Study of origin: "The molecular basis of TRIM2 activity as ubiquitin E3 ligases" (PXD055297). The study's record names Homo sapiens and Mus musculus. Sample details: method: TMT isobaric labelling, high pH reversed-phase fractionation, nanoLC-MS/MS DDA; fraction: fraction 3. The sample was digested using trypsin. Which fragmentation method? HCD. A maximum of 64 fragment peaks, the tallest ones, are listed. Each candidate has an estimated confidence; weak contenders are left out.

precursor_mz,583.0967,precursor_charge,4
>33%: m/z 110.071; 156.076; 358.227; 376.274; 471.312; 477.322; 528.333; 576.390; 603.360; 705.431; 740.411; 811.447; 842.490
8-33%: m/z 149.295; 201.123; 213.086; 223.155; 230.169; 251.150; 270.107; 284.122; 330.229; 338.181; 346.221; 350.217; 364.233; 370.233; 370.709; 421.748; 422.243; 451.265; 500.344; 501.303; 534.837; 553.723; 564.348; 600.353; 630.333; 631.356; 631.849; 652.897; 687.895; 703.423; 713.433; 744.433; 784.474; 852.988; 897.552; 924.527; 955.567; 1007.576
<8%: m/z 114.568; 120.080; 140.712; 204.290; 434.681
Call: (+229.16)-QLGPDALTVHLIHEVTK(+229.16) (99%)
Modified residues: a TMT 6/10/11-plex tag on the N-terminus and a TMT 6/10/11-plex tag on K17; Elemental formula: C100[13C]8H179N25[15N]2O29; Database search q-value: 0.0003; From protein: Neutral alpha-glucosidase AB (Ganab, Q8BHN3); Precursor neutral mass: 2328.358 Da; Residues the ladder does not order: none
Interpreted peaks:
immonium H 110.071
internal TV 201.123
internal PD 213.086
internal HL-28 223.155
cleaved tag 230.169
internal HL 251.150
internal GPD 270.107
internal PDA 284.122
a1 330.229
internal TVH 338.181
internal VHL 350.217
b1 358.227
internal HLI 364.233
y1 376.274
y5^2 421.748
y14^4 451.265
b2 471.312
y2 477.322
a3 500.344
b3 528.333
y7^2 534.837
y3 576.390
y8^2 603.360
b10^2 631.356
y9^2 652.897
b11^2 687.895
y10^2 703.423
y4 705.431
b5 740.411
b12^2 744.433
b6 811.447
y5 842.490
y13^2 852.988
b7 924.527
y6 955.567
b8-18 1007.576